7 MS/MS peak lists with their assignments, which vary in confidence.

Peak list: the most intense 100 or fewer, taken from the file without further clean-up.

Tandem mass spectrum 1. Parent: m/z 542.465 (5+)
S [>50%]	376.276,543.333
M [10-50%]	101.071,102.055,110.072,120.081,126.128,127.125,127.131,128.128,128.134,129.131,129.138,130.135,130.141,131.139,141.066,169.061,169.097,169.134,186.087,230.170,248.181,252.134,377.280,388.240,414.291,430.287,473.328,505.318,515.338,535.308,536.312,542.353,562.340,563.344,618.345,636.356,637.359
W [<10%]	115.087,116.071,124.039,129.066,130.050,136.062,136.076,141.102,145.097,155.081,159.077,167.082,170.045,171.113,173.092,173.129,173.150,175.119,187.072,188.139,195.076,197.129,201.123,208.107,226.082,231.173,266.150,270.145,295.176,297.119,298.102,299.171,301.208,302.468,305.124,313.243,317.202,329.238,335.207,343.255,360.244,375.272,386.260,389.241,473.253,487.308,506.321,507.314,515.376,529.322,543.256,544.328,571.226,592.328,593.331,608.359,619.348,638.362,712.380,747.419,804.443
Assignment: no confident match
Neutral mass: 2707.289 Da

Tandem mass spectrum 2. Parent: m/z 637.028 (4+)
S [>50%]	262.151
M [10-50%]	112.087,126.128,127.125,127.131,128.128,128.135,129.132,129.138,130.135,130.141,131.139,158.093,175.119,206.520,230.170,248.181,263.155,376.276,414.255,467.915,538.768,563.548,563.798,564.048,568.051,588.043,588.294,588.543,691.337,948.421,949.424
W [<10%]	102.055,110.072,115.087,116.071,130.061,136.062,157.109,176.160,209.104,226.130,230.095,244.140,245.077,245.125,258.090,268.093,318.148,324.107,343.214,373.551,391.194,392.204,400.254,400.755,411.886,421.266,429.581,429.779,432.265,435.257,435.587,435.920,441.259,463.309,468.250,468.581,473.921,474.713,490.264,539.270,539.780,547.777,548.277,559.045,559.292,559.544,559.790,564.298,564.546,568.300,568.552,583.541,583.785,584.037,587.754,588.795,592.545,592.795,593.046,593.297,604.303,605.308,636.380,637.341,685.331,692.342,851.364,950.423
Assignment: (+229.16)-TTPRRS(+79.97)RS(+79.97)VS(+79.97)PC(+57.02)SNVESR
Posterior probability: 0.90
Monoisotopic mass: 2544.0910 Da
Cleavages seen: 11 of 17
Protein's organism: Homo sapiens
Neutral mass: 2544.083 Da
Order taken from the database: T1-T2, P3-R4, S6-S10
Peak labels: 175.119 y1, 262.151 y2, 391.194 y3, 490.264 y4, 604.303 y5, 691.337 y6, 851.364 y7, 948.421 y8, 474.713 y8²⁺, 432.265 b2, 343.214 b4²⁺, 421.266 b5²⁺, 157.109 y1-H2O, 158.093 y1-NH3, 244.140 y2-H2O, 245.125 y2-NH3, 414.255 b2-H2O, 102.055 immonium E, 112.087 immonium R-NH3, 230.170 intact tag, 126.128 tag reporter, 127.125 tag reporter, 127.131 tag reporter, 128.128 tag reporter, 128.135 tag reporter, 129.132 tag reporter, 129.138 tag reporter, 130.135 tag reporter, 130.141 tag reporter, 131.139 tag reporter, 263.155 y2 iso1, 605.308 y5 iso1, 692.342 y6 iso1, 949.424 y8 iso1, 950.423 y8 iso2

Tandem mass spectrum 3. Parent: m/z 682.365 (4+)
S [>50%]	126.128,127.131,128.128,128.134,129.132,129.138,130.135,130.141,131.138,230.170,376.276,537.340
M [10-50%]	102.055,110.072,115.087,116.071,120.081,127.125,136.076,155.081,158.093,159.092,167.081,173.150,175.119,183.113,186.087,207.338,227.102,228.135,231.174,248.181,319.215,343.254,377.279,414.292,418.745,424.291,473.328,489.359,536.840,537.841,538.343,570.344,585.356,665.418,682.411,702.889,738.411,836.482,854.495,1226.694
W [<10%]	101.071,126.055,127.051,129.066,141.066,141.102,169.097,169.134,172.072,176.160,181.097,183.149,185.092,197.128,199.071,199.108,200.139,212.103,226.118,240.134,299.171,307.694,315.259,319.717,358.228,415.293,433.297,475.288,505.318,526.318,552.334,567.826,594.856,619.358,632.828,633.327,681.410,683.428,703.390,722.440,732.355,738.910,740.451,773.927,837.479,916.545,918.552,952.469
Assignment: no confident match
Neutral mass: 2725.431 Da

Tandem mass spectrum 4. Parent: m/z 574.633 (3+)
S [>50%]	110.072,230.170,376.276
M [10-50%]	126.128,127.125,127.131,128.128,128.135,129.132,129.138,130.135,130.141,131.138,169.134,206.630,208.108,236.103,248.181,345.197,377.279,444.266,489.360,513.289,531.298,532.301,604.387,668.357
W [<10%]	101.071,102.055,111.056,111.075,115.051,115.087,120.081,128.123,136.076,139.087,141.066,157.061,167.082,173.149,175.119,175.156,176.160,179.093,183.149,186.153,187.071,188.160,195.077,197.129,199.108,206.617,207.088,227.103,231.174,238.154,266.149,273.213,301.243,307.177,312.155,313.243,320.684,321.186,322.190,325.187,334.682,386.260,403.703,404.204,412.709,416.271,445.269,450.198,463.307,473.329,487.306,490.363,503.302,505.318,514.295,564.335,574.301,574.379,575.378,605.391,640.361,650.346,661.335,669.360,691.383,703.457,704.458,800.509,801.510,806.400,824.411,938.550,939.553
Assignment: (+229.16)-DVSHSS(+79.97)PVDLK(+229.16)
Posterior probability: 0.60
Close rivals: (+229.16)-DVSHS(+79.97)SPVDLK(+229.16), probability 0.40
Positional isomers that this scan does not fully resolve.
Protein's organism: Homo sapiens
Neutral mass: 1720.877 Da
Peak labels, taking the likeliest candidate: 376.276 y1, 489.360 y2, 604.387 y3, 703.457 y4, 800.509 y5, 345.197 b1, 444.266 b2, 531.298 b3, 668.357 b4, 334.682 b4²⁺, 640.361 y10-H3PO4²⁺, 513.289 b3-H2O, 650.346 b4-H2O, 824.411 b6-H3PO4, 412.709 b6-H3PO4²⁺, 416.271 a2, 503.302 a3, 169.134 internal PV-CO, 197.129 internal PV, 312.155 internal PVD, 110.072 immonium H, 230.170 intact tag, 126.128 tag reporter, 127.125 tag reporter, 127.131 tag reporter, 128.123 tag reporter, 128.128 tag reporter, 128.135 tag reporter, 129.132 tag reporter, 129.138 tag reporter, 130.135 tag reporter, 130.141 tag reporter, 131.138 tag reporter, 111.075 immonium H iso1, 231.174 intact tag iso1, 377.279 y1 iso1, 445.269 b2 iso1, 490.363 y2 iso1, 514.295 b3-H2O iso1, 532.301 b3 iso1, 605.391 y3 iso1, 669.360 b4 iso1, 704.458 y4 iso1, 801.510 y5 iso1

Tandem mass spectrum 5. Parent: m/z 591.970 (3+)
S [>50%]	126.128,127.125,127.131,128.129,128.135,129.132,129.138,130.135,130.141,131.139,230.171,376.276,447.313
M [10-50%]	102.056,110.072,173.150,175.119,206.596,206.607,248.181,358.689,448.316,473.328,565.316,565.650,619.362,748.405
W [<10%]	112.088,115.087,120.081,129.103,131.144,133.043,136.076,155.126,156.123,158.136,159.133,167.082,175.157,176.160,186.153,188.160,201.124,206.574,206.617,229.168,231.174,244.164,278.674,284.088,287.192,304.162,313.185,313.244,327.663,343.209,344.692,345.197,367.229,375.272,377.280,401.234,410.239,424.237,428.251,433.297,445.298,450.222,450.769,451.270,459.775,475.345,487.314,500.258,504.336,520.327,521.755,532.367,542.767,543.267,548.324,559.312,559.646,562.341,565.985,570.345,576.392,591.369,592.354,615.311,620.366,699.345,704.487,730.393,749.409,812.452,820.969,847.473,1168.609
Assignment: (+229.16)-TRS(+79.97)C(+57.02)LVEGDAK(+229.16)
Posterior probability: 0.99
Monoisotopic mass: 1772.8898 Da
Cleavages seen: 8 of 10
Protein's organism: Homo sapiens
Neutral mass: 1772.888 Da
Order taken from the database: T1-R2, C4-L5
Peak labels: 376.276 y1, 447.313 y2, 562.341 y3, 619.362 y4, 748.405 y5, 847.473 y6, 424.237 y6²⁺, 487.314 b2, 244.164 b2²⁺, 327.663 b3²⁺, 730.393 y5-H2O, 278.674 b3-H3PO4²⁺, 358.689 b4-H3PO4²⁺, 615.311 b9-H3PO4²⁺, 559.312 p-H3PO4³⁺, 102.056 immonium E, 112.088 immonium R-NH3, 133.043 immonium C(cam), 230.171 intact tag, 126.128 tag reporter, 127.125 tag reporter, 127.131 tag reporter, 128.129 tag reporter, 128.135 tag reporter, 129.132 tag reporter, 129.138 tag reporter, 130.135 tag reporter, 130.141 tag reporter, 131.139 tag reporter, 131.144 tag reporter, 231.174 intact tag iso1, 377.280 y1 iso1, 448.316 y2 iso1, 559.646 p-H3PO4³⁺ iso1, 620.366 y4 iso1, 749.409 y5 iso1

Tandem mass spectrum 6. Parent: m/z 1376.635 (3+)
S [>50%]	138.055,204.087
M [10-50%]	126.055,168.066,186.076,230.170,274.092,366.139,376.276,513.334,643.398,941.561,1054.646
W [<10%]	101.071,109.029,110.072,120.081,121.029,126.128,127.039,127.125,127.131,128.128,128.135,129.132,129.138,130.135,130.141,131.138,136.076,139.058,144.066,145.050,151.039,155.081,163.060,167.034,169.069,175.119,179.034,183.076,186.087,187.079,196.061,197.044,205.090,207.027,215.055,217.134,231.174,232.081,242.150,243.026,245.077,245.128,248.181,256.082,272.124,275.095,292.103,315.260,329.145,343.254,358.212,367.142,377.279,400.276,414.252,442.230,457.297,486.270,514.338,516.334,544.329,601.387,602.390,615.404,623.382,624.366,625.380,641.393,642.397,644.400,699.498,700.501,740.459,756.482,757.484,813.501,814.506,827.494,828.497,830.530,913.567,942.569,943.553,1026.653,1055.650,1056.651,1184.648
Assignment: (+229.16)-LGGSVLGQIPFLQNC(+57.02)EDEDS(+79.97)DEDDELDSVQHK(+229.16) selected as M+1
Posterior probability: 0.98
Monoisotopic mass: 4125.8768 Da
Cleavages seen: 15 of 31
Protein's organism: Homo sapiens
Neutral mass: 4126.883 Da (M+1 peak)
Order taken from the database: P10-D24, E25-D27
Peak labels: 376.276 y1, 513.334 y2, 641.393 y3, 740.459 y4, 827.494 y5, 414.252 y5²⁺, 1184.648 y8, 343.254 b1, 400.276 b2, 457.297 b3, 544.329 b4, 643.398 b5, 756.482 b6, 813.501 b7, 941.561 b8, 1054.646 b9, 623.382 y3-H2O, 624.366 y3-NH3, 315.260 a1, 516.334 a4, 615.404 a5, 913.567 a8, 1026.653 a9, 358.212 internal IPF, 486.270 internal QIPF, 101.071 immonium Q, 110.072 immonium H, 120.081 immonium F, 230.170 intact tag, 126.128 tag reporter, 127.125 tag reporter, 127.131 tag reporter, 128.128 tag reporter, 128.135 tag reporter, 129.132 tag reporter, 129.138 tag reporter, 130.135 tag reporter, 130.141 tag reporter, 131.138 tag reporter, 231.174 intact tag iso1, 377.279 y1 iso1, 514.338 y2 iso1, 625.380 y3-NH3 iso1, 642.397 y3 iso1, 644.400 b5 iso1, 757.484 b6 iso1, 814.506 b7 iso1, 828.497 y5 iso1, 942.569 b8 iso1, 1055.650 b9 iso1, 1056.651 b9 iso2

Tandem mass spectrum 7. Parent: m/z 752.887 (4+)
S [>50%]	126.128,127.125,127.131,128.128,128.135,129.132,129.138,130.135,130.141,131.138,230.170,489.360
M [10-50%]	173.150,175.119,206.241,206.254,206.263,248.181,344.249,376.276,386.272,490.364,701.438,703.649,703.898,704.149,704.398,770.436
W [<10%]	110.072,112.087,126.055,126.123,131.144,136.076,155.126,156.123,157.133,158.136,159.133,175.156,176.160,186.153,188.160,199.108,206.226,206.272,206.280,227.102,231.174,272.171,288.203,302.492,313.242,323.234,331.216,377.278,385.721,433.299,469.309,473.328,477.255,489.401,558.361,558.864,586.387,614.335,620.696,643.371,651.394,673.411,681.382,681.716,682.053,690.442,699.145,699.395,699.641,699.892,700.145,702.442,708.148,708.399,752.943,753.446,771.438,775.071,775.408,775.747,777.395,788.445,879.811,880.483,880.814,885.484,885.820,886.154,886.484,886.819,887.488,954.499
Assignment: not identified
Neutral mass: 3007.519 Da

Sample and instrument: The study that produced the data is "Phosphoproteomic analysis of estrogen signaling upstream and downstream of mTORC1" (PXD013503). Taxon: Homo sapiens. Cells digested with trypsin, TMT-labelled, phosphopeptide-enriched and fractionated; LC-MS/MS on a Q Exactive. MS instrument: Q Exactive.